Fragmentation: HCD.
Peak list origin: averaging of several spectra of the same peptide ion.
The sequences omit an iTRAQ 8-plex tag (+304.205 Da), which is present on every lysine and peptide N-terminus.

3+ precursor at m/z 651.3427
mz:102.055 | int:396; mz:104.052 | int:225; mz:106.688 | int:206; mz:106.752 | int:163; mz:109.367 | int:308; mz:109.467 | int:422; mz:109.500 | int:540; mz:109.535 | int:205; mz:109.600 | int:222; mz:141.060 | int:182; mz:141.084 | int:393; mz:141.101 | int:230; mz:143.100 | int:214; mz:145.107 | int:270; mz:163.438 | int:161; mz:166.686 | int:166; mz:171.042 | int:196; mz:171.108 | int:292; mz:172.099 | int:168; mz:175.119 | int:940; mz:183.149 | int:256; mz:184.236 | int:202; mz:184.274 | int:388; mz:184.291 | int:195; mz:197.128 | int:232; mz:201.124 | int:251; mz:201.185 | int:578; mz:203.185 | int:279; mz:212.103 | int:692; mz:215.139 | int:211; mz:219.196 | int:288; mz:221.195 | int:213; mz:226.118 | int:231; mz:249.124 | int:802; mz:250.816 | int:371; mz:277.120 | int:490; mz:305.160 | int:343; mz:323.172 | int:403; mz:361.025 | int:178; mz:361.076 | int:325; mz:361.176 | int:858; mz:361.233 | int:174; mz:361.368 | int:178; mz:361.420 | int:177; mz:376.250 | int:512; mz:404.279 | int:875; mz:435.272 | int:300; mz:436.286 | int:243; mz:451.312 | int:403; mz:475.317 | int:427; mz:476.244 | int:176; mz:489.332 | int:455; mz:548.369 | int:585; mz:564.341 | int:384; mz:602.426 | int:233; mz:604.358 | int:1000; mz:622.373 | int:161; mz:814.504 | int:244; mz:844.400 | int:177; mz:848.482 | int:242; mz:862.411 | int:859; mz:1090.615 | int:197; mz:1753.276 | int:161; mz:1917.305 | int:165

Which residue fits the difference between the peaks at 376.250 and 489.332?
Observed difference: 113.082. Matching residue: leucine or isoleucine (L/I). Residue mass: 113.084.

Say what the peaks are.
175.119 = y1 +R, 476.244 = y4 +DSV, 862.411 = y8, 376.250 = b1 +A, 489.332 = b2 +I, 602.426 = b3 +L, 848.482 = b5 +MD, 1090.615 = b7 +LE, 844.400 = y8-H2O, 102.055 = imm E, 104.052 = imm M

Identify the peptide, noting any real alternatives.
AILMDLEPGTMDSVR (very strong, 99%)

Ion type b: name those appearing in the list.
b1, b2, b3, b5 and b7.

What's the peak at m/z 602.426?
Ion b3 is the peak at m/z 602.426: the first 3 residues (AIL), charge 1+.

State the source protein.
Tubulin beta-6 chain (TUBB6, P29514), residues 63 to 77.

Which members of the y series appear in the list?
y1, y4 and y8.